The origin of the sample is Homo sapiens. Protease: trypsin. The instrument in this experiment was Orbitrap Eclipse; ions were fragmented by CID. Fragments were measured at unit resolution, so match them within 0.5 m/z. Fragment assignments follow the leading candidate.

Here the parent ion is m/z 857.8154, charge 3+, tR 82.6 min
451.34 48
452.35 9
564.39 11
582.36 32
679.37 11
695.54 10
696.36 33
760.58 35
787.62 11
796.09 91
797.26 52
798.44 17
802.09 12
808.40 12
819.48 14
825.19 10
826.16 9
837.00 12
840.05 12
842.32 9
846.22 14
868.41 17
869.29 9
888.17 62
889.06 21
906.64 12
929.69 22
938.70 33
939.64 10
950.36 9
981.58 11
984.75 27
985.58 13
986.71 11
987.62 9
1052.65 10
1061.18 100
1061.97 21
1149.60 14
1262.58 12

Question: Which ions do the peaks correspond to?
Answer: b18^2+ = 1061.18 | b13^2+ = 796.09 | b15^2+ = 888.17 | y1 = 451.34 | b12^2+ = 760.58 | b16^2+ = 938.70 | y3 = 696.36 | y2 = 582.36 | b16-H2O^2+ = 929.69 | y5 = 868.41 | b5 = 819.48 | b9 = 1149.60 | b10 = 1262.58 | y2-H2O = 564.39 | y3-NH3 = 679.37 | y6 = 981.58 | y7 = 1052.65 | y1 13C = 452.35 | y5 13C = 869.29

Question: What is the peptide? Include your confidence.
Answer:
1. (tmtpro)-QVSSLSSGVIQEALATNMK(tmtpro) [firm]

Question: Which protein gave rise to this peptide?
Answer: Microtubule-actin cross-linking factor 1, isoforms 1/2/3/4/5 (MACF1, Q9UPN3), residues 4139 to 4157.